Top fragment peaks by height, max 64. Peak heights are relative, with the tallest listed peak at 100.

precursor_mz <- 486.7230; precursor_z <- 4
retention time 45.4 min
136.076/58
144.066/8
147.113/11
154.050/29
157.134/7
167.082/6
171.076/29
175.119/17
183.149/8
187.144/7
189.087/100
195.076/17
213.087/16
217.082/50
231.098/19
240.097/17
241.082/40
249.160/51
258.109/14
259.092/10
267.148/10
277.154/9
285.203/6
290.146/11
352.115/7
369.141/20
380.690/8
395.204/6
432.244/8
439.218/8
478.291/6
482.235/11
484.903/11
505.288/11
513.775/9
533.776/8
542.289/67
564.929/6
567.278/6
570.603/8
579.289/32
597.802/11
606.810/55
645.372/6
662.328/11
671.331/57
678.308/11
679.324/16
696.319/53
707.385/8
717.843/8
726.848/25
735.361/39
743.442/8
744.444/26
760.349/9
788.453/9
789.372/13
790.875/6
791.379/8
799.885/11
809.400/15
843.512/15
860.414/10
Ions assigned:
mz,ion
175.119,y1
395.204,y3
482.235,y4
579.289,y5
290.146,y5^2+
707.385,y6
432.244,y7^2+
513.775,y8^2+
542.289,y9^2+
606.810,y10^2+
671.331,y11^2+
735.361,y12^2+
799.885,y13^2+
217.082,b2
533.776,y9-17^2+
597.802,y10-18^2+
662.328,y11-18^2+
726.848,y12-17^2+
790.875,y13-18^2+
189.087,a2
231.098,internal EE-28
240.097,internal EQ-18
241.082,internal EE-18
258.109,internal EQ
259.092,internal EE
285.203,internal RK
505.288,internal GYRK
136.076,immonium Y
791.379,y13-18^2+ 13C
Top candidate: SEEEQEEGYRKPSYGR
Match confidence: 99%
Modified residues: none | Mass error: -1.4 ppm | Cleavages seen: 13 of 15 | From protein: Uncharacterized protein At5g39570 (At5g39570, Q9FKA5) | Location: 244-259 | Species: Arabidopsis thaliana | Observed mass: 1942.863 Da | Stretches of unproven order: S1-E2, Y14-G15

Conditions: Sample: Arabidopsis thaliana. Sample details: material: seedlings; time: 8 days growth, 6 h biotin labelling; medium: liquid medium; extract: streptavidin-purified biotinylated proteins, on-bead trypsin digest. The protein sample was treated with trypsin for digestion. These spectra were measured on Q Exactive Plus.